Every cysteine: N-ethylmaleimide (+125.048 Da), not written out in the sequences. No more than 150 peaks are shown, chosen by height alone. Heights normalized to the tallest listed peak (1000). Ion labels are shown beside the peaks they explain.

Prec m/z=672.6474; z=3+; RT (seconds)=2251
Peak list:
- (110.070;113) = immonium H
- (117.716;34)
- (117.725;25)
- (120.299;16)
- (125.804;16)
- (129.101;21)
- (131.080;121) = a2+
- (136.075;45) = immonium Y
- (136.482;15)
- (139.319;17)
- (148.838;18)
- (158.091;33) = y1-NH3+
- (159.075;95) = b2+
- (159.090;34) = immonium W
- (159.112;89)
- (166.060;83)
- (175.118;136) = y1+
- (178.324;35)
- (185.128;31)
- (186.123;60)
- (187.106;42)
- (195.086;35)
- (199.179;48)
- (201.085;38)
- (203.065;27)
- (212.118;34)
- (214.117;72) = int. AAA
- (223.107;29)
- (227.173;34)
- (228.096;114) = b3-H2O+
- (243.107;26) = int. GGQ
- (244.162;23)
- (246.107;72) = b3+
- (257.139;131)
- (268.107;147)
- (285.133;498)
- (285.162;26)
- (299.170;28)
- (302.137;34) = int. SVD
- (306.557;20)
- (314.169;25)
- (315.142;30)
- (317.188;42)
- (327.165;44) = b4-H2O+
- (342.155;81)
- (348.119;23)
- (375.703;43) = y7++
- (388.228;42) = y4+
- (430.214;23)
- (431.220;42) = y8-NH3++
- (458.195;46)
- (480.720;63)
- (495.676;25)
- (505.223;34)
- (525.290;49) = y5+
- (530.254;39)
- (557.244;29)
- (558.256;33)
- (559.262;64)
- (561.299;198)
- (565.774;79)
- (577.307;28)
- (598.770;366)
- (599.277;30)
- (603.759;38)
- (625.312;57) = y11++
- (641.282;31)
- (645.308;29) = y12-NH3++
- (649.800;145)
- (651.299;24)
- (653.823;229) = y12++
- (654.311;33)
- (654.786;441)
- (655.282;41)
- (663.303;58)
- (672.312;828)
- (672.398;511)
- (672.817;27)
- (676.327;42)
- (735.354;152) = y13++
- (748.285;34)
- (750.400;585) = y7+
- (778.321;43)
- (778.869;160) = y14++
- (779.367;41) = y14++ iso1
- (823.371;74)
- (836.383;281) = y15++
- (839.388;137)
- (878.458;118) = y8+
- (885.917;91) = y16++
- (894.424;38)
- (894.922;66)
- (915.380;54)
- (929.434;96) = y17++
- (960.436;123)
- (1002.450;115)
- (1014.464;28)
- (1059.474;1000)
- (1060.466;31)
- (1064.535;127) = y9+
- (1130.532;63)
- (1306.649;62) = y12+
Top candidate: SASVDSYGGQWQPQHAAAR [very high, 99%]
Modifications: none
Taxon: Rhodotorula toruloides
Observed mass: 2014.920 Da
Apparently also in the isolation window: FHGYYDGTIDR (2+, m/z 672.30): b2+ (285.133); b3+ (342.155); y5+ (561.299); y6+ (676.327); y7+ (839.388); y8+ (1002.450); y9+ (1059.474)

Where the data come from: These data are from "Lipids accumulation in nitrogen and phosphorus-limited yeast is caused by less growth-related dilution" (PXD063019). Species in the dataset: Yarrowia lipolytica and Rhodotorula toruloides. Sample details: strain: IFO0880; material: cells; method: label-free data-dependent acquisition, Orbitrap Fusion Lumos. Protein cleavage by trypsin. Fragmentation was carried out by HCD.